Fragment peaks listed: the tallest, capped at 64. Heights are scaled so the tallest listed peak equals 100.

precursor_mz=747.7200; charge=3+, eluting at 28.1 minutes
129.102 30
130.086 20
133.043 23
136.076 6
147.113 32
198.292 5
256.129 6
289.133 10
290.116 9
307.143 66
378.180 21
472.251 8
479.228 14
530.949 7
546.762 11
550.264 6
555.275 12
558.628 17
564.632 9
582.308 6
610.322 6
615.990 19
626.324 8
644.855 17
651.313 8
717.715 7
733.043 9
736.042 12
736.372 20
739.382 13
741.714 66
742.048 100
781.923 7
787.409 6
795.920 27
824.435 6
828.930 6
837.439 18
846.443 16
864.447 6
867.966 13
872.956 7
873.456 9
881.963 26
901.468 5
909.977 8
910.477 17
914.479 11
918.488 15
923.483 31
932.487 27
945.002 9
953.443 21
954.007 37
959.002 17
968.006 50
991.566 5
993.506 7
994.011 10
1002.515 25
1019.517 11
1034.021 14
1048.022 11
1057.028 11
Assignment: QRETHSVDRLPSALTATAC[Carbamidomethyl]K
Conf.: confident, 99%
Formula: C92H157N31O32S
Theoretical neutral mass: 2240.1332 Da
Share of listed intensity explained: 69%
Protein's organism: Homo sapiens
Observed mass: 2240.138 Da
Stretches of unproven order: Q1-E3, T4-D8, P11-A13
Assignments:
129.102 30 y_1-H2O
130.086 20 y_1-NH3
133.043 23 imm(C(cam))
136.076 6 n/a
147.113 32 y_1
198.292 5 n/a
256.129 6 internal-PSA
289.133 10 y_2-H2O
290.116 9 y_2-NH3
307.143 66 y_2
378.180 21 y_3
472.251 8 n/a
479.228 14 y_4
530.949 7 n/a
546.762 11 b_9-NH3²⁺
550.264 6 y_5
555.275 12 b_9²⁺
558.628 17 n/a
564.632 9 n/a
582.308 6 n/a
610.322 6 n/a
615.990 19 n/a
626.324 8 n/a
644.855 17 y_12²⁺
651.313 8 y_6
717.715 7 n/a
733.043 9 n/a
736.042 12 n/a
736.372 20 n/a
739.382 13 b_13²⁺
741.714 66 p-H2O³⁺
742.048 100 p-NH3³⁺
781.923 7 n/a
787.409 6 b_14-NH3²⁺
795.920 27 b_14²⁺
824.435 6 n/a
828.930 6 n/a
837.439 18 b_15-H2O²⁺
846.443 16 b_15²⁺
864.447 6 n/a
867.966 13 n/a
872.956 7 b_16-H2O²⁺
873.456 9 b_16-NH3²⁺
881.963 26 b_16²⁺
901.468 5 n/a
909.977 8 n/a
910.477 17 n/a
914.479 11 y_17²⁺
918.488 15 n/a
923.483 31 b_17-H2O²⁺
932.487 27 b_17²⁺
945.002 9 n/a
953.443 21 b_8
954.007 37 n/a
959.002 17 b_18-H2O²⁺
968.006 50 b_18²⁺
991.566 5 n/a
993.506 7 n/a
994.011 10 n/a
1002.515 25 n/a
1019.517 11 y_10
1034.021 14 n/a
1048.022 11 b_19²⁺
1057.028 11 n/a

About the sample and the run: The sample was obtained from Homo sapiens. The digestion used trypsin. Fragmentation type: HCD.